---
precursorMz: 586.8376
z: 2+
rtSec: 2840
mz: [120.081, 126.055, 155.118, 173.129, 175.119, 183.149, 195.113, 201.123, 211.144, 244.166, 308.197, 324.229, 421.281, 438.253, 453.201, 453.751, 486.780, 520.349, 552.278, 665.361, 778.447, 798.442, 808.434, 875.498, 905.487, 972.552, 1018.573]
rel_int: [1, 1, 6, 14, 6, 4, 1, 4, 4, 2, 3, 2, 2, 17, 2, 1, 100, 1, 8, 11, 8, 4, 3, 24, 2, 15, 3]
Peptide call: SLPPLIVYDR
Confidence: 0.99
Modifications: none
Matched intensity: 90%
Observed mass: 1171.661 Da
Identified fragments: y1 175.119 | y4 552.278 | y5 665.361 | y6 778.447 | y7 875.498 | y7(2+) 438.253 | y8 972.552 | y8(2+) 486.780 | b2 201.123 | a2 173.129 | LP-28 internal 183.149 | PP internal 195.113 | LP internal 211.144 | LPP internal 308.197 | PLI internal 324.229 | LPPL internal 421.281 | PPLIV internal 520.349

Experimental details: organism=Homo sapiens. Method used for fragmentation: HCD.